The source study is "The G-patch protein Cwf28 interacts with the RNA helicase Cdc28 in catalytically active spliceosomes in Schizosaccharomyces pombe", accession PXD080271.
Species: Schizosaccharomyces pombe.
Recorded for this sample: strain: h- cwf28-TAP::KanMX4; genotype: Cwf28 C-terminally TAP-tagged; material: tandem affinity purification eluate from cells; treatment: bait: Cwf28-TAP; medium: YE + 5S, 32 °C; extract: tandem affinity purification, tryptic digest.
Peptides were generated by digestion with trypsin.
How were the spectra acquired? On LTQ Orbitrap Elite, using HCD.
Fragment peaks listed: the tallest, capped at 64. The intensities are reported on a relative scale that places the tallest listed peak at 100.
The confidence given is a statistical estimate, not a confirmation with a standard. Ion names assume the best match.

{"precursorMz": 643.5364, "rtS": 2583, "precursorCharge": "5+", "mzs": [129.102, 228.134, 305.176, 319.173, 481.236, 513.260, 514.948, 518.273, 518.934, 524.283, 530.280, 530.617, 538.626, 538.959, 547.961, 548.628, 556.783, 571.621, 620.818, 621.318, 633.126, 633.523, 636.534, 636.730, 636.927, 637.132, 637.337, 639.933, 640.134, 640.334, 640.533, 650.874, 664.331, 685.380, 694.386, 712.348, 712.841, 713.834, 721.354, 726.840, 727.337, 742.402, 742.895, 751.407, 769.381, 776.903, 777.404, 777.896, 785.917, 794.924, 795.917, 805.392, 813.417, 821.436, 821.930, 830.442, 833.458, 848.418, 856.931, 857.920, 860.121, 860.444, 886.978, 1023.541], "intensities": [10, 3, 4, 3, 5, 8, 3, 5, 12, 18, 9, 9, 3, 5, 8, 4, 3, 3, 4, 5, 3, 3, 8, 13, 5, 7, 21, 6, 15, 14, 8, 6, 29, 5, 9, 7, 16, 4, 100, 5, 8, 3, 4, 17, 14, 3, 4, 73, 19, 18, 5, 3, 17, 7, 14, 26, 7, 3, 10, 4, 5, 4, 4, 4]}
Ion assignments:
721.354: y(12)++
777.896: y(13)++
664.331: y(11)++
830.442: b(15)++
637.337: b(5)
785.917: b(14)-H2O++
794.924: b(14)++
813.417: y(14)++
751.407: b(13)++
712.841: y(12)-NH3++
640.134: precursor-NH3^5
821.930: b(15)-NH3++
640.334: precursor-NH3^5 isotope
769.381: y(13)-NH3++
518.934: y(13)+++
129.102: y(1)-H2O
856.931: y(15)++
530.617: b(14)+++ isotope
694.386: b(12)++
530.280: b(14)+++
640.533: precursor-NH3^5 2nd isotope
821.436: b(15)-H2O++
833.458: b(7)
712.348: y(12)-H2O++
650.874: b(11)++
639.933: precursor-H2O^5
621.318: y(10)++ isotope
481.236: y(12)+++
685.380: b(12)-H2O++
620.818: y(10)++
886.978: b(16)++
742.895: b(13)-NH3++
848.418: y(15)-NH3++
571.621: y(15)+++
228.134: int LN
556.783: y(9)++
319.173: b(5)++
742.402: b(13)-H2O++
Candidate: KTM[Oxidation]FLPVKPLESNSALNSQNEHTEVQKK
Assignment confidence: 90%
Lower-ranked matches: n/a
PTMs: oxidation on M3
Mass error: -1.4 ppm
Protein: Pre-mRNA-splicing factor cwf28 (cwf28, O43031)
Protein positions: 247-274
Neutral mass: 3212.646 Da